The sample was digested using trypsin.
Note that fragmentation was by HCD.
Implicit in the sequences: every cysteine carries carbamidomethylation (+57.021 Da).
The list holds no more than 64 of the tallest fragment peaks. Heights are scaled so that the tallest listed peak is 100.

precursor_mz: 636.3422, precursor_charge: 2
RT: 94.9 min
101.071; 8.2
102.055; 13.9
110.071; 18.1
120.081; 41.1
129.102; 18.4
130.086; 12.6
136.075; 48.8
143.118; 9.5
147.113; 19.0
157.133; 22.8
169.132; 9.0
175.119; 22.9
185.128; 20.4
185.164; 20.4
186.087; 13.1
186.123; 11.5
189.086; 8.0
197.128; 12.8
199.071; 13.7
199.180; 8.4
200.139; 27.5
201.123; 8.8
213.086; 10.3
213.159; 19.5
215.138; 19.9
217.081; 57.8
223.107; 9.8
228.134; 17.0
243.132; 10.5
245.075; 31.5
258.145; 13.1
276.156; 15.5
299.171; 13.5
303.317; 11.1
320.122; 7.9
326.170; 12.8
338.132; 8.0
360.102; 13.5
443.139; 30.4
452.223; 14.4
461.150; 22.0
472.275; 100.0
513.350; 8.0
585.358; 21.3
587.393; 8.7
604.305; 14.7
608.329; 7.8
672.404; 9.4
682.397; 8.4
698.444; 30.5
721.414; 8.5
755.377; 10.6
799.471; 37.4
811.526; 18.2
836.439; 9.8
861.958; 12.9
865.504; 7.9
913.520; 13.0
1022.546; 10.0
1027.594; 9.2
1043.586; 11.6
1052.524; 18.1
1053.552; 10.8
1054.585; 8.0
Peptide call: DEDTILIPVEK [99%]
Mods: none | Monoisotopic mass: 1270.6656 Da | Precursor error: +3.3 ppm | Explained intensity: 39% | Bonds covered: 8 of 10 | Neutral mass: 1270.670 Da
Assignments:
y4: 472.28
a2: 217.08
b2: 245.08
y6: 698.44
b4-H2O: 443.14
b4: 461.15
y5: 585.36
y1: 147.11
y1-H2O: 129.10
y7: 811.53
y2: 276.16
imm(E): 102.06
b3: 360.10
y2-H2O: 258.15
internal PVE: 326.17
y1-NH3: 130.09
y9: 1027.59